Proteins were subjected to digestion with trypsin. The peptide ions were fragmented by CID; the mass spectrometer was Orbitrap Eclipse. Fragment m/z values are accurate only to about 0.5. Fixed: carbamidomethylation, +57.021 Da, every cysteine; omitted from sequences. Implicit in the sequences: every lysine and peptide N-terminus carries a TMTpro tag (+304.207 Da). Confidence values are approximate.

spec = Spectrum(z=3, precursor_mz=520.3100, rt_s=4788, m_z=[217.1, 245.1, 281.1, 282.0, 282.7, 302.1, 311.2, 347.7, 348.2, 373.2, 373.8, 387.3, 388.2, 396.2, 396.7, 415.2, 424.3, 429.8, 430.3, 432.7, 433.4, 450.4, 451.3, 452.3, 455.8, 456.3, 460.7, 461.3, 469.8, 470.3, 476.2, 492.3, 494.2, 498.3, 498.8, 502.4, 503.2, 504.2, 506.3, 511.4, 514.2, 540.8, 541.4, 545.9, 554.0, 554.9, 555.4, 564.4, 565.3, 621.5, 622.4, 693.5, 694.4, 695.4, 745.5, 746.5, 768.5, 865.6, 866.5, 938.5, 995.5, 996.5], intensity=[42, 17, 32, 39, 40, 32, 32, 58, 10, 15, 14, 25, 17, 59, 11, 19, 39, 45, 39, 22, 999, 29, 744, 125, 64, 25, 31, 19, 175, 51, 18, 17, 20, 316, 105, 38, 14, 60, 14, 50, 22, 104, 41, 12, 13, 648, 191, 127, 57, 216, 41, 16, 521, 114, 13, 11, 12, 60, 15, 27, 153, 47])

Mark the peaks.
451.3	y1 +K
564.4	y2 +I
282.7	y2++
621.5	y3 +G
311.2	y3++
768.5	y4 +F
865.6	y5 +P
433.4	y5++
694.4	b3 +M[+15.9949]LE
396.2	b4++ +P
938.5	b5 +F
469.8	b5++
995.5	b6 +G
387.3	b4-H2O++
460.7	b5-H2O++
498.3	b6++ or y6++
622.4	y3 iso1
695.4	b3 iso1
866.5	y5 iso1
996.5	b6 iso1

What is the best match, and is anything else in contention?
* M[+15.9949]LEPFGIK, 99%

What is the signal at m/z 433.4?
m/z 433.4, ion y5++, the last 5 residues (PFGIK), charge 2+.

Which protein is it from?
Acetolactate synthase small subunit (KY5_5672, A0A291QFX6), residues 139 to 146.

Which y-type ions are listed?
y1, y2, y3, y4 and y5.